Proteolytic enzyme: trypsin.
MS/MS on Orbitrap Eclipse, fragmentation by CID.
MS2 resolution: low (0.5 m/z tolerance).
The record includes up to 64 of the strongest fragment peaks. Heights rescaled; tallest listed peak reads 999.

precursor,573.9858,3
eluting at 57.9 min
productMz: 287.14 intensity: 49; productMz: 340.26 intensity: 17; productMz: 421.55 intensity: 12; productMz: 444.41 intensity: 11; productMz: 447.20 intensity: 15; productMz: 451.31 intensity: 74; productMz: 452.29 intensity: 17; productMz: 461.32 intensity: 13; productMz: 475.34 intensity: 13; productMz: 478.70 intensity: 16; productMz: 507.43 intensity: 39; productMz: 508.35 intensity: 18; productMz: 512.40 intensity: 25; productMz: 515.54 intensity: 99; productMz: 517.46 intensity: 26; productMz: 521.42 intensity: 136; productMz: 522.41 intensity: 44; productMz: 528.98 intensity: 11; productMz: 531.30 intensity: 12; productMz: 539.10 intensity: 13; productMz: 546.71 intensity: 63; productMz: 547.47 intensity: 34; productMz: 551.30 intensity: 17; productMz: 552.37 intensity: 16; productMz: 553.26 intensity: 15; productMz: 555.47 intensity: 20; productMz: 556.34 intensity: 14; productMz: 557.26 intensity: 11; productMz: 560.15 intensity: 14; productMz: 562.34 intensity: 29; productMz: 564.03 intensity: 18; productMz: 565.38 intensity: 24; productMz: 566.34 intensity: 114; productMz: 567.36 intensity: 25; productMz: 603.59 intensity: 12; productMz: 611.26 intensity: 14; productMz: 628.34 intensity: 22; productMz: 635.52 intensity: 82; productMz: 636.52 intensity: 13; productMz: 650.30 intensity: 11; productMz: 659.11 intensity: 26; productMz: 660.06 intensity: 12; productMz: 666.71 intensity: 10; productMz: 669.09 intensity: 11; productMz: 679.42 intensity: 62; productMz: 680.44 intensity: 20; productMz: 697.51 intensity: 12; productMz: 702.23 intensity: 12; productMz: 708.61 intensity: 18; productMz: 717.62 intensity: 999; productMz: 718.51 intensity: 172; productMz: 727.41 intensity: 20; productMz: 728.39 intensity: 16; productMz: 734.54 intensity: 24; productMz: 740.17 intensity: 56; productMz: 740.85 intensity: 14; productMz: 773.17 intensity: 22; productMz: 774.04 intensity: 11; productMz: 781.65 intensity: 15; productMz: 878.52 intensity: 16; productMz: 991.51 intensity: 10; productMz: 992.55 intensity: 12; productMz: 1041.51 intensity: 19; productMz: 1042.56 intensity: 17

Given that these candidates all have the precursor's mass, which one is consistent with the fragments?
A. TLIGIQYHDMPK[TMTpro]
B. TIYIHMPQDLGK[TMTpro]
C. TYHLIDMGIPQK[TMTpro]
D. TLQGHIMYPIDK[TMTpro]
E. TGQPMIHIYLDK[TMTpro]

E, i.e. TGQPMIHIYLDK[TMTpro].

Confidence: 99%
Peak labels: b3 287.14 | y1 451.31 | y1 iso1 452.29 | b9-18^2+ 512.40 | y10-18^3+ 515.54 | b9^2+ 521.42 | y6^2+ 546.71 | y2 566.34 | y2 iso1 567.36 | b6 628.34 | b11^2+ 635.52 | y3 679.42 | y3 iso1 680.44 | y9^2+ 717.62